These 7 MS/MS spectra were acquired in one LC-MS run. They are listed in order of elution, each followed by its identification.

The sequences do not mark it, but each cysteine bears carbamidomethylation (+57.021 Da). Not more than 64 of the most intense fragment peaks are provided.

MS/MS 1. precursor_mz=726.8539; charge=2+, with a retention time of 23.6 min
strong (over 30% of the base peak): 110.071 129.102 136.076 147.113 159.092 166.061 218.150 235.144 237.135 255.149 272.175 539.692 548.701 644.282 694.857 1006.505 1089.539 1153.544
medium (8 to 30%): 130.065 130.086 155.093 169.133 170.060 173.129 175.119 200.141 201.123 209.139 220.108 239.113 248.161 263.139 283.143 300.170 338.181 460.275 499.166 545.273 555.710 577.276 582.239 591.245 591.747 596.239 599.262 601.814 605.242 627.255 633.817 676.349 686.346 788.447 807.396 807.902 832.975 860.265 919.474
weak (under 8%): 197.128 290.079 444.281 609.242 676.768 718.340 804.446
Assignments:
  129.102 y1-H2O
  130.086 y1-NH3
  147.113 y1
  159.092 W immonium
  200.141 y2-H2O
  201.123 y2-NH3
  218.150 y2
  272.175 a2
  300.170 b2
  460.275 y4
  545.273 y10-CH4SO 2+
  577.276 y10 2+
  601.814 y11-CH4SO 2+
  633.817 y11 2+
  676.349 y6
  694.857 p-CH4SO 2+
  718.340 p-NH3 2+
  804.446 y7
  919.474 y8
  1006.505 y9
  1089.539 y10-CH4SO
  1153.544 y10
Top hit: WLM(+15.99)SDKTDLEAK [secure]

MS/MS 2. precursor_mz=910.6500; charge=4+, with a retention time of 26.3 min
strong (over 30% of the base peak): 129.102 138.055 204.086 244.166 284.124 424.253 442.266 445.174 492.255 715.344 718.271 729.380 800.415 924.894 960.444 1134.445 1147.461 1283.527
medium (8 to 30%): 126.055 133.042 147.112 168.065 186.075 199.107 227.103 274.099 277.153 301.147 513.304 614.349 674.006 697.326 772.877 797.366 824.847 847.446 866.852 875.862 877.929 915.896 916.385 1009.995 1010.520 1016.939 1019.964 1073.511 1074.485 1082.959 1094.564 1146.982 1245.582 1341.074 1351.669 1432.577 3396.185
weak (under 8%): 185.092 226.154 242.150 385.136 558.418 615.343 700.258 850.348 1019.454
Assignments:
  129.102 a2
  133.042 C(cam) immonium
  147.112 y1
  185.092 int(PS)
  199.107 int(PT)
  226.154 y2-H2O
  244.166 y2
  424.253 y4-H2O
  442.266 y4
  445.174 int(PSME)
  513.304 y5
  614.349 y6
  715.344 int(PCKETV)
  729.380 y7
  800.415 y8
  824.847 b14 2+
  866.852 b15-NH3 2+
  915.896 b16-H2O 2+
  916.385 b16-NH3 2+
  924.894 b16 2+
  960.444 y9
  1016.939 b18 2+
  1134.445 b10
  1146.982 b20 2+
  1245.582 y12
  1283.527 b23 2+
Top hit: GVSERESCNDPCKETVPSMETGDLCADTAPTPK as its M+1 isotope [probable]

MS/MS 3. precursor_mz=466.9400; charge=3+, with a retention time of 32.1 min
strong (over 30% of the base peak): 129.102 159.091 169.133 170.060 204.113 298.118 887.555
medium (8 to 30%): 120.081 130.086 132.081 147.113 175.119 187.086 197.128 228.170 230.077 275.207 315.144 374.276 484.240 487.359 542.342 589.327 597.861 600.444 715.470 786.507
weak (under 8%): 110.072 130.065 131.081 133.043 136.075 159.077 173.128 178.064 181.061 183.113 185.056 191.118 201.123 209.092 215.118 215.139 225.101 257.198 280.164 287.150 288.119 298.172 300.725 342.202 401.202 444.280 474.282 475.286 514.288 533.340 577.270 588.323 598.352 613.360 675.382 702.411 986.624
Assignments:
  129.102 y1-H2O
  130.086 y1-NH3
  147.113 y1
  159.091 W immonium
  169.133 int(PV-CO)
  173.128 int(VT-CO)
  183.113 int(VT-H2O)
  197.128 int(PV)
  201.123 int(VT)
  228.170 int(VK)
  257.198 y2-H2O
  275.207 y2
  287.150 a2
  288.119 int(TAD)
  298.118 b2-NH3
  300.725 y5 2+
  315.144 b2
  342.202 int(DLI)
  374.276 y3
  401.202 int(TADL)
  444.280 y8 2+
  484.240 int(PVTAD)
  487.359 y4
  533.340 y10-H2O 2+
  542.342 y10 2+
  597.861 y11-NH3 2+
  600.444 y5
  715.470 y6
  786.507 y7
  887.555 y8
  986.624 y9
Top hit: WQPVTADLIVKK as its M+1 isotope [probable]

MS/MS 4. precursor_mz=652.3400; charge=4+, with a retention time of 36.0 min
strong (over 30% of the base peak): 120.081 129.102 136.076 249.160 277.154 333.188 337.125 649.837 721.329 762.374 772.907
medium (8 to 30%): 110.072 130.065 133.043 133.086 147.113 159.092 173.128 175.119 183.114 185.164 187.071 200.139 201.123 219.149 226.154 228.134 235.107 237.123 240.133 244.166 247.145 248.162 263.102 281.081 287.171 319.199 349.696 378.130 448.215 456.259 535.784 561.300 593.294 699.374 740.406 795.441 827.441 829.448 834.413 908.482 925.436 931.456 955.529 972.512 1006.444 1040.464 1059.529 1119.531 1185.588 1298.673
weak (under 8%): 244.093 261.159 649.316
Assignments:
  110.072 H immonium
  120.081 F immonium
  129.102 y1-H2O
  136.076 Y immonium
  147.113 y1
  173.128 int(LS-CO)
  183.114 int(LS-H2O)
  187.071 int(GE)
  200.139 int(NI-CO)
  201.123 int(LS)
  219.149 int(FV-CO)
  228.134 int(NI)
  244.093 int(GEG)
  247.145 int(FV)
  248.162 y2
  249.160 a2
  261.159 int(IF)
  277.154 b2
  319.199 y3
  333.188 y6-H2O 2+
  456.259 y4
  535.784 y10 2+
  593.294 y11 2+
  649.837 y12 2+
  699.374 y13 2+
  740.406 y7
  772.907 y14 2+
  827.441 y8
  829.448 y15 2+
  908.482 y17 2+
  931.456 b10-H2O
  955.529 y9
  972.512 y19 2+
  1185.588 y11
  1298.673 y12
Top hit: YILSGEGAGTIFVIDDKSGNIHATK [secure]

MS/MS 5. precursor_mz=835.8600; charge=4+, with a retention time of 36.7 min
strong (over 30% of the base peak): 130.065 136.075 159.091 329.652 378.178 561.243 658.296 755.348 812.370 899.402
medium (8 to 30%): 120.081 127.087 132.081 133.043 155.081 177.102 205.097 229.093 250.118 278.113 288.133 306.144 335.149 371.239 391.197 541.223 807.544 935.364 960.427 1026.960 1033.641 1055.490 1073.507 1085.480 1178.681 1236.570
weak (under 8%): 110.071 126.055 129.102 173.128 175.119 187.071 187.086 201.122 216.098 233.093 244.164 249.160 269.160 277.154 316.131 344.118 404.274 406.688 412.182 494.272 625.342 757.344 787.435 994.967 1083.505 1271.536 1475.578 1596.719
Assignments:
  110.071 H immonium
  120.081 F immonium
  127.087 int(GP-CO)
  133.043 C(cam) immonium
  136.075 Y immonium
  155.081 int(GP)
  159.091 W immonium
  173.128 int(SI-CO)
  175.119 y1
  177.102 a2
  187.071 int(GE)
  187.086 b2-H2O
  201.122 int(SI)
  205.097 b2
  229.093 int(NN)
  233.093 int(TM)
  249.160 int(IY-CO)
  277.154 int(IY)
  288.133 b3-H2O
  306.144 b3
  316.131 int(EW)
  329.652 y5 2+
  335.149 y2
  344.118 int(NND)
  378.178 y6 2+
  406.688 y7 2+
  561.243 y4
  658.296 y5
  755.348 y6
  812.370 y7
  899.402 y8
  960.427 b9
  1055.490 b10-H2O
  1073.507 b10
  1085.480 y9
  1236.570 b11
  1271.536 y11
  1596.719 b14
Top hit: GFTMIGEHSIYCTVNNDEGEWSGPPPECR as its M+1 isotope [probable]

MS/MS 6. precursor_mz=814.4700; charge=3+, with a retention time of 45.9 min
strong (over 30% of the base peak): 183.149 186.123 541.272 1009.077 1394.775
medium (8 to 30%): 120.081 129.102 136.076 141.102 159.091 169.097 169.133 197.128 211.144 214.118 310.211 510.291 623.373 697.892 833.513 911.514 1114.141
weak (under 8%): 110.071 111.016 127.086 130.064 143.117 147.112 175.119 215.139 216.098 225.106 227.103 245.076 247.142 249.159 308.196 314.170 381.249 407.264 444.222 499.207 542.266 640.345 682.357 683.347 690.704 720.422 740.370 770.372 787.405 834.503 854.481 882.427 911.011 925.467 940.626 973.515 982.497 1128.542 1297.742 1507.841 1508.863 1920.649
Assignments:
  120.081 F immonium
  169.133 int(VP-CO)
  183.149 int(PL-CO)
  186.123 a2
  197.128 int(VP)
  211.144 int(PL)
  214.118 b2
  247.142 int(VF)
  308.196 int(PLP)
  310.211 int(VPL)
  314.170 int(IAE)
  381.249 int(PVIA)
  407.264 int(VPLP)
  444.222 y4
  510.291 int(PVIAE)
  541.272 y5
  623.373 int(PVIAEL)
  640.345 y6
  697.892 y13 2+
  770.372 y7-NH3
  787.405 y7
  854.481 y16 2+
  911.011 y17 2+
  911.514 y17 2+ 13C
  973.515 y9
  1009.077 y19 2+
  1114.141 y21 2+
  1297.742 y12
  1394.775 y13
  1507.841 y14
Top hit: NVPLPVIAELPPKVSVFVPPRDG as its M+1 isotope [probable]

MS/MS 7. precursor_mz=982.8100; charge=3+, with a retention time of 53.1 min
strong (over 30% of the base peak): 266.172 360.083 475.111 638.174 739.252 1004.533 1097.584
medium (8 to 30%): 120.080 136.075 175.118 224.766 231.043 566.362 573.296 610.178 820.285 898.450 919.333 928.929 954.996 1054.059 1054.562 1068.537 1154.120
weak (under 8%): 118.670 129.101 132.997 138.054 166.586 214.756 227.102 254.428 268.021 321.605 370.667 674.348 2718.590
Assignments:
  136.075 Y immonium
  175.118 y1
  573.296 y5
  674.348 y6
  898.450 y15 2+
  954.996 y16 2+
  1004.533 y17 2+
  1054.059 y18 2+
  1054.562 y18 2+ 13C
  1068.537 y9
  1097.584 y19 2+
  1154.120 y20 2+
Top hit: CAEDYLSVVLNQLCVLHEKTPVSDR as its M+1 isotope [probable]

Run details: Source species: Homo sapiens. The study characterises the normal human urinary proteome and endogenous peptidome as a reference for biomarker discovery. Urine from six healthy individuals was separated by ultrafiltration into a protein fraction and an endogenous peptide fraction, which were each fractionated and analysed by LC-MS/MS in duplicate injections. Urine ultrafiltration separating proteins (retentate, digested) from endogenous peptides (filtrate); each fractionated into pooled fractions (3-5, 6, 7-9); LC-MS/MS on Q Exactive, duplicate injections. Recorded for this sample: material: urine; clinical group: healthy; extract: protein fraction (ultrafiltration retentate, digested); fraction: fraction 6; method: LC-MS/MS, Q Exactive. Fragmentation method: HCD.